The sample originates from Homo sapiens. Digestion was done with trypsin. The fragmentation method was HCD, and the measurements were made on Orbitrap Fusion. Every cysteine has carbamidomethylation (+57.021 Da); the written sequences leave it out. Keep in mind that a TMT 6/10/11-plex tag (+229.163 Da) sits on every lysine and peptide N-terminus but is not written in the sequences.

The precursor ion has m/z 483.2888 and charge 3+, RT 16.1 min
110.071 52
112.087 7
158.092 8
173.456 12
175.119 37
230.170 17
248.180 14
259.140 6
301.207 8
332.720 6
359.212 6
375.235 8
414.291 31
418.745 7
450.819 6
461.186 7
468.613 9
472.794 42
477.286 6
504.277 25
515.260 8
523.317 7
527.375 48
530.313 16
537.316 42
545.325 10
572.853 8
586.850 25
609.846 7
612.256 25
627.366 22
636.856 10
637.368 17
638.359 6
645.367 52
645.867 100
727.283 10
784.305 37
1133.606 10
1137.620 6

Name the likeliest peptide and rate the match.
ELKDEVTR
Match confidence: confident

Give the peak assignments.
{"112.09": "immonium R-NH3", "158.09": "y1-NH3+", "175.12": "y1+", "230.17": "tag ion", "259.14": "y2-NH3+", "359.21": "b1+", "375.24": "y3+", "472.79": "b4++", "477.29": "precursor-H2O+++", "504.28": "y4+", "537.32": "b5++", "545.33": "y7++", "586.85": "b6++", "637.37": "b7++"}

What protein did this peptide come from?
Kinesin-like protein KIF1A (KIF1A, Q12756), residues 371 to 378.

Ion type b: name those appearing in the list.
b1, b4, b5, b6 and b7.

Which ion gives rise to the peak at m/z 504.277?
mz=504.277; ion=y4+; description=the last 4 residues (EVTR), charge 1+